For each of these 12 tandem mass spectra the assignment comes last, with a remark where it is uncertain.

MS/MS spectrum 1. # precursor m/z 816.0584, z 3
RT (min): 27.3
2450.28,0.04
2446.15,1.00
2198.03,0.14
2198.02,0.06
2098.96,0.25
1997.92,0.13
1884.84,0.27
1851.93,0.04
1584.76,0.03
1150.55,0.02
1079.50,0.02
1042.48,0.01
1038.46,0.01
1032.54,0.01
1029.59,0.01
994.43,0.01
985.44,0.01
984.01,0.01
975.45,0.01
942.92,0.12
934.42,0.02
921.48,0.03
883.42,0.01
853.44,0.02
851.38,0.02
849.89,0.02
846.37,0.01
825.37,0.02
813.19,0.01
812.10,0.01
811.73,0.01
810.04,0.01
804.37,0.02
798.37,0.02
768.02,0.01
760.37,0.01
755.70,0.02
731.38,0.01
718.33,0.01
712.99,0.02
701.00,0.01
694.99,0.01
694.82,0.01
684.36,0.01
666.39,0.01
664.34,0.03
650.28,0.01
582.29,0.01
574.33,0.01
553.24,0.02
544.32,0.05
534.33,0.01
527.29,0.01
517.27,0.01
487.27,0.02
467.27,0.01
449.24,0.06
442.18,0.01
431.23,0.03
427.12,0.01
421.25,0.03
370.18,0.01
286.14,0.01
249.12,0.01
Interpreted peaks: 249.12 = b2, 431.23 = b4-H2O, 449.24 = b4, 544.32 = b5-H2O, 664.34 = y5, 849.89 = y13++, 921.48 = y7, 934.42 = y15-NH3++, 942.92 = y15++, 1884.84 = y15, 1997.92 = y16, 2098.96 = y17, 2198.03 = y18, 2446.15 = parent
Interpretation: FTVTIGEDDREFDKENEVFR (prob. 90%)
Chemical formula: C107H160N28O38
Calculated monoisotopic mass: 2445.1448 Da
Protein's organism: Mus musculus

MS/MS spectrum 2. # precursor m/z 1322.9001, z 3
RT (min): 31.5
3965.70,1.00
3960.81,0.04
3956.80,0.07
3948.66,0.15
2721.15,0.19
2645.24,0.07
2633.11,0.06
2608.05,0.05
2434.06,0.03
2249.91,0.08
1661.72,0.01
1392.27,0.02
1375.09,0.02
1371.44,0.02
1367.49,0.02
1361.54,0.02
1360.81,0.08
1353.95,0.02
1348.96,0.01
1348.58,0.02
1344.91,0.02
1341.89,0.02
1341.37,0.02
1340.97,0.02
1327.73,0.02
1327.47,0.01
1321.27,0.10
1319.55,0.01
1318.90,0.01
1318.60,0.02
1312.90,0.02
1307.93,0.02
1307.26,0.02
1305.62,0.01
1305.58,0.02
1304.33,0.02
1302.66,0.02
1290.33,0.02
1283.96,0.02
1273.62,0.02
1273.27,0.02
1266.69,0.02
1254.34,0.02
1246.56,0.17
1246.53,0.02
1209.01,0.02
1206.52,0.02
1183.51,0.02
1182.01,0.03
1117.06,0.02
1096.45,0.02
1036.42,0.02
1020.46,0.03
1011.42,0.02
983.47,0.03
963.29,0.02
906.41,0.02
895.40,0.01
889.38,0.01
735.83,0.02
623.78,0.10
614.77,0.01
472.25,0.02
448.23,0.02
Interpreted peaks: 448.23 = y3, 614.77 = y11-H2O++, 623.78 = y11++, 735.83 = y13-H2O++, 889.38 = y8-NH3, 906.41 = y8, 1020.46 = y9, 1182.01 = y20++, 1209.01 = y21-NH3++, 1246.56 = y11, 2249.91 = y19, 2434.06 = y21, 2608.05 = b22, 2721.15 = b23
Interpretation: DLIETC(+57.02)C(+57.02)AAGQQWAIDNDEC(+57.02)QEIPENGAQSDIC(+57.02)R (prob. 60%) / something else (prob. 40%)

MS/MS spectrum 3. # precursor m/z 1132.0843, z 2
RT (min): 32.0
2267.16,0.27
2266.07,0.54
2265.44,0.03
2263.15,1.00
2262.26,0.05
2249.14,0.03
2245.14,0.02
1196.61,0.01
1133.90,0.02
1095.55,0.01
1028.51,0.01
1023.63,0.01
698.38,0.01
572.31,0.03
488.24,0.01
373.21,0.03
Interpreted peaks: 373.21 = y3, 488.24 = y4, 572.31 = b6, 2263.15 = parent
Interpretation: AGSLKDPEIAELFFKEDPEK (prob. 60%) / something else (prob. 40%)

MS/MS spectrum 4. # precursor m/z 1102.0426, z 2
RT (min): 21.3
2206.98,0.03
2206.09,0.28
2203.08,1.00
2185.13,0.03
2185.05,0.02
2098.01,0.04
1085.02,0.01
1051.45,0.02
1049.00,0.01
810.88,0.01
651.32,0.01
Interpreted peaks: 651.32 = b6, 2203.08 = parent
Interpretation: DVGHLEEGASGGLLSPSTPHSR (prob. 60%) / something else (prob. 40%)

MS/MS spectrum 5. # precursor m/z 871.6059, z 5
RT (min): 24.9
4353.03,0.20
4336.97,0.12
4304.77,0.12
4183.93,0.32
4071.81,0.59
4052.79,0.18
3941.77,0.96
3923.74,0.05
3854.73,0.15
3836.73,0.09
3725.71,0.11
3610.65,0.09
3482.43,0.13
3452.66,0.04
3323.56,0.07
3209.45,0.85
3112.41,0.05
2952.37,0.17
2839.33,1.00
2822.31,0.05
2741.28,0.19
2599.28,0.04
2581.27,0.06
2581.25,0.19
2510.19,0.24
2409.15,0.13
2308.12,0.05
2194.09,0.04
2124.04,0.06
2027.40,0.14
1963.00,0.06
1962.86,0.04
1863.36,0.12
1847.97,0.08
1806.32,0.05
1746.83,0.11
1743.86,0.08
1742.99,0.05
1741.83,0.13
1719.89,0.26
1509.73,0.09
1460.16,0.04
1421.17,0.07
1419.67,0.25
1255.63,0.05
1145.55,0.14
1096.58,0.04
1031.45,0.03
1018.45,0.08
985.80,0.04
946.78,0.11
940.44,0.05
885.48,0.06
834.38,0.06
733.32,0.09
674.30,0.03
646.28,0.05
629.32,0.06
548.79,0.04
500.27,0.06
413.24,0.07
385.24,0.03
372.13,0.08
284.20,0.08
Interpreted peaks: 284.20 = b3, 372.13 = int PC(+57.02)N, 385.24 = a4, 413.24 = b4, 500.27 = b5, 548.79 = y9++, 629.32 = b6, 885.48 = y7, 946.78 = y25+++, 1096.58 = y9, 1145.55 = b10, 1255.63 = y22++, 1419.67 = y25++, 1509.73 = y13, 1719.89 = y15, 1847.97 = y16, 1863.36 = y32++, 1962.86 = y34-NH3++, 1963.00 = y17, 2027.40 = y35-NH3++, 2194.09 = y19, 2308.12 = y20, 2409.15 = y21, 2510.19 = y22, 2581.25 = y23, 2741.28 = y24, 2952.37 = y26, 3112.41 = y27, 3209.45 = y28, 3610.65 = y31, 3725.71 = y32, 3836.73 = y33-H2O, 3854.73 = y33, 3923.74 = y34-H2O, 3941.77 = y34, 4052.79 = y35-H2O, 4183.93 = y36
Interpretation: GLLESEDC(+57.02)KLPC(+57.02)NPC(+57.02)ATTNAC(+57.02)DKPIGPC(+57.02)VPNPC(+57.02)VTRPR (prob. 99%)
Chemical formula: C178H293N55O60S6
Calculated monoisotopic mass: 4352.9891 Da
Protein's organism: Mus musculus

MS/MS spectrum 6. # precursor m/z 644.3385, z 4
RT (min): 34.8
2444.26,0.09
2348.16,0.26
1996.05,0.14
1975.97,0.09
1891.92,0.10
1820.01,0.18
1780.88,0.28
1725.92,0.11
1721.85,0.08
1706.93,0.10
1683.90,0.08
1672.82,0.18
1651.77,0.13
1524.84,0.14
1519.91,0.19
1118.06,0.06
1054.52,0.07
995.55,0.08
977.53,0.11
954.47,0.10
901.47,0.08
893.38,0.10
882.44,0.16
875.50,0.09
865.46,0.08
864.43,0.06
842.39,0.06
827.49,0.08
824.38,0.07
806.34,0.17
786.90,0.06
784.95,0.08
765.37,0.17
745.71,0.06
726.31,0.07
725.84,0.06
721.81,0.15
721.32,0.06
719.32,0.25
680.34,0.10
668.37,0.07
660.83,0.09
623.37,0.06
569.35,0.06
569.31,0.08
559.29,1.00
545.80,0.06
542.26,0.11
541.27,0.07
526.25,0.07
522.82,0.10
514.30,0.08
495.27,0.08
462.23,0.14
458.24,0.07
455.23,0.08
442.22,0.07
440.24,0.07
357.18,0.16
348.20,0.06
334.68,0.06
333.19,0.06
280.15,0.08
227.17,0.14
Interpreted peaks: 227.17 = b2, 280.15 = y5++, 333.19 = y3, 348.20 = int PLH, 357.18 = int LEN, 462.23 = y4, 495.27 = int PLHF, 541.27 = y5-H2O, 542.26 = y5-NH3, 559.29 = y5, 719.32 = y6, 721.32 = y12++, 745.71 = y19+++, 806.34 = y7, 893.38 = y8, 1118.06 = y19++, 1651.77 = y14, 2348.16 = y20, 2444.26 = y21-NH3
Interpretation: ILLENVLKPLHFTYSSC(+57.02)PEASR (prob. 90%)
Chemical formula: C116H184N30O34S
Calculated monoisotopic mass: 2573.3312 Da
Protein's organism: Mus musculus

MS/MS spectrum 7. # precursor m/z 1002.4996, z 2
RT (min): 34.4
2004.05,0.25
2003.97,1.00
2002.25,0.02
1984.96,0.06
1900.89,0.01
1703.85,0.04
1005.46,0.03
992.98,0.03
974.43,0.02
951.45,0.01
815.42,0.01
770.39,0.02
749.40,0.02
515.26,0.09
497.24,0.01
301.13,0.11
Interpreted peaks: 301.13 = b2, 497.24 = b4, 515.26 = y4, 770.39 = b7, 974.43 = y8, 1703.85 = y15, 2003.97 = parent
Interpretation: HYPVSSVIFC(+57.02)ALDPQDR (prob. 90%)
Chemical formula: C89H134N24O27S
Calculated monoisotopic mass: 2002.9571 Da
Protein's organism: Mus musculus

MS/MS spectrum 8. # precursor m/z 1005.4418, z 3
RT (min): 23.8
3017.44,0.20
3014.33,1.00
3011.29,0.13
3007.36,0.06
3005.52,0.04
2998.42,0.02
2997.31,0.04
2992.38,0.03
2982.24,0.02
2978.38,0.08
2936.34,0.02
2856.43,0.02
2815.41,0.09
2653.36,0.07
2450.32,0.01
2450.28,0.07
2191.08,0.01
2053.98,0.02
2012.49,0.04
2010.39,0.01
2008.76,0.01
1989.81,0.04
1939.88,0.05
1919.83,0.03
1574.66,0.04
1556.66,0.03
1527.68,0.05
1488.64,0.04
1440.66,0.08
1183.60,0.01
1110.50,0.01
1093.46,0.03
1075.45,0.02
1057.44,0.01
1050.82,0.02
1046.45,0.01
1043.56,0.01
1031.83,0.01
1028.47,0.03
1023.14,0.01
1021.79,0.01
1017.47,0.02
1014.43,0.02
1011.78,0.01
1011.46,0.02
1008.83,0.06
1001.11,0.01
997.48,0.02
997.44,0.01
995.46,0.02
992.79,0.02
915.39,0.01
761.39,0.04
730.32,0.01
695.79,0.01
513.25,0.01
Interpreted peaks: 513.25 = y9++, 761.39 = y7, 1057.44 = b9-H2O, 1075.45 = b9, 1440.66 = y13, 1527.68 = y14, 1556.66 = b14-H2O, 1574.66 = b14, 1939.88 = y18, 1989.81 = b18, 3014.33 = parent
Interpretation: EEEKDDTLDPTDVSPC(+57.02)SATYSNLGQSR (prob. 60%) / something else (prob. 40%)

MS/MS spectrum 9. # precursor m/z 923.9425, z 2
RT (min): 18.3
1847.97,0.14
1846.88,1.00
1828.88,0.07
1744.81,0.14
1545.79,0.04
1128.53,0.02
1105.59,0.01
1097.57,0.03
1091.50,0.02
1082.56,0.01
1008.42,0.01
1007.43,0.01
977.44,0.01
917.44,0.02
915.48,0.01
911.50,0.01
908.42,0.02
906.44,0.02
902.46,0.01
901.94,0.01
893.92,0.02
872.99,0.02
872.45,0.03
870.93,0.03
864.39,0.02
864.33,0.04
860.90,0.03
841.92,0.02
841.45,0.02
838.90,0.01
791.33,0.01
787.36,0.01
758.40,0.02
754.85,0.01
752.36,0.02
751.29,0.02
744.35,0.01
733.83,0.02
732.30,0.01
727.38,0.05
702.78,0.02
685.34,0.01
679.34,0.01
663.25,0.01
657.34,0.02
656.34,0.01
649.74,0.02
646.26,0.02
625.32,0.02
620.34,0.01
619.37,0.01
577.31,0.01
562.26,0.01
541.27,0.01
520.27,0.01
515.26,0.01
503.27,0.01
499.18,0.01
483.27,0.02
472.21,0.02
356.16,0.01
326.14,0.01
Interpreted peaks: 326.14 = b5-H2O, 472.21 = b6, 656.34 = y5, 679.34 = y11-H2O++, 727.38 = y6, 732.30 = b8-H2O, 752.36 = y12++, 911.50 = y8, 1007.43 = b10, 1097.57 = y9, 1846.88 = parent
Interpretation: SGGAAQDYWALAHKEDK (prob. 90%)
Chemical formula: C81H119N23O27
Calculated monoisotopic mass: 1845.8646 Da
Protein's organism: Mus musculus

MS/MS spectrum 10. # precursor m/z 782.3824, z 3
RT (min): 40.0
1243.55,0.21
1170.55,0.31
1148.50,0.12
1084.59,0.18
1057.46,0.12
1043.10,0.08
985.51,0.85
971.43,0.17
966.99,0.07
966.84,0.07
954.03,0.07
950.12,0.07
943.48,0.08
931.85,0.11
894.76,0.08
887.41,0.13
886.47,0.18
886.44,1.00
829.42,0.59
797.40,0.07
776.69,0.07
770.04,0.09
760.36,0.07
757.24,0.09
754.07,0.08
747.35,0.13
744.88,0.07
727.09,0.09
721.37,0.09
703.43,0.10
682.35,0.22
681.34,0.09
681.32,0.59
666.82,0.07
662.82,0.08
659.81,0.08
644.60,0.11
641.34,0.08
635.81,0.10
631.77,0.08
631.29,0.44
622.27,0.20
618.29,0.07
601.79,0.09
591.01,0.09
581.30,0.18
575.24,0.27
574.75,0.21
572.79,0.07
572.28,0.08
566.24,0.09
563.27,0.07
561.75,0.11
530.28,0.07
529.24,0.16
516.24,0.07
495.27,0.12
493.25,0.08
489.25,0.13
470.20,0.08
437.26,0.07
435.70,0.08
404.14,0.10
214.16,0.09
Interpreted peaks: 435.70 = b8-NH3++, 437.26 = y3, 489.25 = b5, 566.24 = b10-NH3++, 574.75 = b10++, 581.30 = y5, 622.27 = b11-H2O++, 631.29 = b11++, 682.35 = y6, 721.37 = y13-NH3++, 829.42 = y7, 886.44 = y8, 887.41 = b8, 971.43 = b9-NH3, 985.51 = y9, 1084.59 = y10, 1148.50 = b10, 1243.55 = b11-H2O
Interpretation: SSTGRPDWTC(+57.02)IVVGFTSGYVR (prob. 90%)
Chemical formula: C103H157N29O32S
Calculated monoisotopic mass: 2344.1270 Da
Protein's organism: Mus musculus

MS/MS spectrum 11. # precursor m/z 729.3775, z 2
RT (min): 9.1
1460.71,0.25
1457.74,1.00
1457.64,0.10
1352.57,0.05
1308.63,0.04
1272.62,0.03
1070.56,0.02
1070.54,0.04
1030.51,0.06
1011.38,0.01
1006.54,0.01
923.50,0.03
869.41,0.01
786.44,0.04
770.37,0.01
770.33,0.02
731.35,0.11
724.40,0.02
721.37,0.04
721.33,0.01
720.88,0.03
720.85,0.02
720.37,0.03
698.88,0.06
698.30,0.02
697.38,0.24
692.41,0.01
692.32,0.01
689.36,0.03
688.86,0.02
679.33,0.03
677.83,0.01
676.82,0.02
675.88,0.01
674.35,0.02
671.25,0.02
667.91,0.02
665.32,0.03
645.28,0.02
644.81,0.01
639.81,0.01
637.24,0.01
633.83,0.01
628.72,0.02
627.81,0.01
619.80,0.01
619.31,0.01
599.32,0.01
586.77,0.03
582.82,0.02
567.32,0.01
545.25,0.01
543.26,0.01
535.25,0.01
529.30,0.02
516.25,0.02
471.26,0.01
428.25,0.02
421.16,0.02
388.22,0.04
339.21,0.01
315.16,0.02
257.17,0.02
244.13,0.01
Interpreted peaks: 315.16 = b3, 388.22 = y4, 428.25 = b4, 529.30 = b5, 535.25 = y5, 627.81 = b12++, 665.32 = y13++, 697.38 = parent-CH4SO++, 720.37 = parent-H2O++, 720.85 = parent-NH3++, 720.88 = parent-H2O++ iso1, 786.44 = b8, 923.50 = b9, 1030.51 = y10, 1070.54 = b10, 1272.62 = y12, 1457.74 = parent
Interpretation: KGEITGTVHM(+15.99)PSGK (prob. 90%)
Chemical formula: C61H104N18O21S
Calculated monoisotopic mass: 1456.7344 Da
Protein's organism: Mus musculus

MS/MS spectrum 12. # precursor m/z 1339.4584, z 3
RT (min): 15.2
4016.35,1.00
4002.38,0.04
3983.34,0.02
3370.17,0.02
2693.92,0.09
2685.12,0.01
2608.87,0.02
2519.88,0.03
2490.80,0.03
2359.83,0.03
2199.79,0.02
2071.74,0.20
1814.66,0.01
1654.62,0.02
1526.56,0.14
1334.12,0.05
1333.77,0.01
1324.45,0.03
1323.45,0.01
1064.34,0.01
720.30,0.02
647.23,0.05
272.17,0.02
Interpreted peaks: 272.17 = y2, 647.23 = b5, 720.30 = y5, 1064.34 = b8, 1323.45 = b10, 1324.45 = y10-H2O, 1333.77 = parent-NH3+++, 1334.12 = parent-NH3+++ iso1, 1526.56 = y12, 1654.62 = y13, 1814.66 = y14, 2071.74 = y16, 2199.79 = y17, 2359.83 = y18, 2490.80 = b19, 2519.88 = y19, 2693.92 = y21, 3370.17 = y26, 4016.35 = parent
Interpretation: TPC(+57.02)C(+57.02)QPC(+57.02)C(+57.02)C(+57.02)VSSC(+57.02)C(+57.02)QPC(+57.02)C(+57.02)QPSC(+57.02)C(+57.02)QSSC(+57.02)C(+57.02)QPR (prob. 90%)
Chemical formula: C145H234N52O56S13
Calculated monoisotopic mass: 4015.3431 Da
Protein's organism: Mus musculus

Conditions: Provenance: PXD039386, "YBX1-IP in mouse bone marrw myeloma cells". Biological source: Mus musculus. Proteins interacting with YBX1 were immunoprecipitated from total lysate of mouse bone marrow myeloma cells using a YBX1 antibody and identified by mass spectrometry. Sample details: material: bone marrow myeloma cells; treatment: immunoprecipitation with anti-YBX1 antibody; extract: YBX1 immunoprecipitate, in-gel trypsin digest. Proteins were digested with trypsin. Peptides were fragmented with CID and the spectra were recorded on Q Exactive HF.